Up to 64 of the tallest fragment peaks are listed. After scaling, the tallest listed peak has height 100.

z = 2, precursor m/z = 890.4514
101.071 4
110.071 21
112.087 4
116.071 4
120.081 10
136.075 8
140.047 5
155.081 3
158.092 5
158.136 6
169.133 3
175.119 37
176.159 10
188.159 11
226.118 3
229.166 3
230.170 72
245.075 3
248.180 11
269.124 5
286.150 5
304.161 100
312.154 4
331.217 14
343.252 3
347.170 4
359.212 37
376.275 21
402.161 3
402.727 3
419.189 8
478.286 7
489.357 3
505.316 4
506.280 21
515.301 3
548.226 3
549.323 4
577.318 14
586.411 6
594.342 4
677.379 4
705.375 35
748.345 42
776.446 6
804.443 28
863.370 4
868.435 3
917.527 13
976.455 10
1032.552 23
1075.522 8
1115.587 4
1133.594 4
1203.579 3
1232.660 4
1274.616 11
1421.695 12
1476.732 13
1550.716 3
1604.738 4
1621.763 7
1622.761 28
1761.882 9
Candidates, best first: {"(tmt)-EFAQVIDTVEDER": "confident"}
Chemical formula: C74[13C]4H123N18[15N]O28; Theoretical neutral mass: 1778.8889 Da; Explained intensity: 75%; Bond coverage: 12 of 12; Measured neutral mass: 1778.888 Da; Stretches of unproven order: none
Peak annotations:
- 175.119: y1 +R
- 304.161: y2 +E
- 419.189: y3 +D
- 548.226: y4 +E
- 748.345: y6 +TV
- 863.370: y7 +D
- 976.455: y8 +I
- 1075.522: y9 +V
- 1203.579: y10 +Q
- 1274.616: y11 +A
- 1421.695: y12 +F
- 359.212: b1 +(tmt)-E
- 506.280: b2 +F
- 577.318: b3 +A
- 705.375: b4 +Q
- 804.443: b5 +V
- 917.527: b6 +I
- 1032.552: b7 +D
- 1133.594: b8 +T
- 1232.660: b9 +V
- 1476.732: b11 +ED
- 158.092: y1-NH3
- 286.150: y2-H2O
- 402.161: y3-NH3
- 1115.587: b8-H2O
- 331.217: a1
- 478.286: a2
- 549.323: a3
- 677.379: a4
- 776.446: a5
- 245.075: int ED
- 347.170: int FAQ
- 101.071: imm. Q
- 112.087: imm. R-NH3
- 120.081: imm. F
- 230.170: tag ion

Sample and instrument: Taxonomy: Nematostella vectensis. Recorded for this sample: material: decellularized mesoglea (extracellular matrix). Proteolysis was carried out with trypsin. The mass spectrometer was Q Exactive.